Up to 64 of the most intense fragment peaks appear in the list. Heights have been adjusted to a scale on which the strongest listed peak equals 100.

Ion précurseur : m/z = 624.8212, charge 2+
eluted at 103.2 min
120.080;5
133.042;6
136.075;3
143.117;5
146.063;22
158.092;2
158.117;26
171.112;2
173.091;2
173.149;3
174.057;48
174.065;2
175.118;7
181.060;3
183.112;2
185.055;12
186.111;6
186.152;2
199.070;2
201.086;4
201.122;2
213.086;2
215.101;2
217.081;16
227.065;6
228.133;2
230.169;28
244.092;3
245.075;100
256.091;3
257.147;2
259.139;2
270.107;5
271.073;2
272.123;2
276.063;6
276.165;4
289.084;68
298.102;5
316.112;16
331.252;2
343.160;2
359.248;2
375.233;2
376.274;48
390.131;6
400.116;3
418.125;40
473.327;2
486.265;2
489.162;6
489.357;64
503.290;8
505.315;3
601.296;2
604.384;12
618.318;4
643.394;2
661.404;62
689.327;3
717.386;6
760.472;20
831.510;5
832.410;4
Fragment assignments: [(245.075, "DE internal"), (289.084, "b(2)"), (489.357, "y(2)"), (661.404, "y(4)"), (174.057, "b(1)"), (376.274, "y(1)"), (418.125, "b(3)"), (230.169, "cleaved tag"), (146.063, "a(1)"), (760.472, "y(5)"), (316.112, "DEA internal"), (217.081, "DE-CO internal"), (604.384, "y(3)"), (227.065, "DE-H2O internal"), (489.162, "b(4)"), (390.131, "a(3)"), (298.102, "DEA-H2O internal"), (831.510, "y(6)"), (143.117, "AV-CO internal"), (201.086, "EA internal"), (400.116, "b(3)-H2O"), (359.248, "y(1)-NH3"), (272.123, "VGD internal"), (173.091, "EA-CO internal"), (343.160, "AVGD internal"), (171.112, "AV internal"), (271.073, "b(2)-H2O"), (643.394, "y(4)-H2O"), (228.133, "AVG internal")]
Putative peptide: [Acetyl]-MDEAVGDLK[TMT6plex]
Probability: 99%
Modifications: acetylation on the N-terminus and a TMT 6/10/11-plex tag on K9
Elemental formula: C50[13C]4H90N11[15N]O19S
Calculated mass: 1247.6270 Da
Precursor error: +0.6 ppm
Explained intensity: 80%
Backbone bonds with an ion: 8 of 8
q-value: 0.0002
Protein: Pachytene checkpoint protein 2 homolog (TRIP13, Q15645)
Taxon: Homo sapiens
Measured neutral mass: 1247.628 Da

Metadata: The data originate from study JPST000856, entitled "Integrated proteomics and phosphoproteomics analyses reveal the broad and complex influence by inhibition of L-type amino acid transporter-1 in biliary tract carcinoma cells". The analysed material came from Homo sapiens. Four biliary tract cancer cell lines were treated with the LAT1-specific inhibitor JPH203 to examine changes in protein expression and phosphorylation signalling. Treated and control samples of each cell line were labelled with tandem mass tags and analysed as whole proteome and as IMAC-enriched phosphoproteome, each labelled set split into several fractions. Sample conditions: strain: KKU-055; material: biliary tract cancer cells; extract: whole proteome. The proteins underwent trypsin digestion. The experiment used Q Exactive as its mass spectrometer.